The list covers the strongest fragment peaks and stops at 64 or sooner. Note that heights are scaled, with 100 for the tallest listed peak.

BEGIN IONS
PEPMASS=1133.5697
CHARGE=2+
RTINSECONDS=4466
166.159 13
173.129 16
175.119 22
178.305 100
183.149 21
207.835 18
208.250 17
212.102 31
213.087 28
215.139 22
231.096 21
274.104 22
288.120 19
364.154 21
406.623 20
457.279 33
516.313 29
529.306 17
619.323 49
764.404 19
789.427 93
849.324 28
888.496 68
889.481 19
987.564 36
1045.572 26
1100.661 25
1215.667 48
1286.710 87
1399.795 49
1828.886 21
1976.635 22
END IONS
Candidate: SGETEDTFIADLVVGLCAGQIK
Confidence: good
Elemental formula: C98H160N24O35S | Backbone bonds with an ion: 9 of 21
Explained peaks:
516.313  y5
619.323  y6
789.427  y8
888.496  y9
987.564  y10
1215.667  y12
1286.710  y13
1399.795  y14
274.104  b3
849.324  b8-18
213.087  internal ET-18
231.096  internal ET
288.120  internal GET

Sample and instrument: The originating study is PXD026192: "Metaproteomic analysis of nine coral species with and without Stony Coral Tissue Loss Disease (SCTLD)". Experimental condition: organism: Meandrina meandrites; material: coral nubbin (tissue with skeleton). Digestion of the proteins employed trypsin. The mass spectrometer used for acquisition was Orbitrap Fusion Lumos.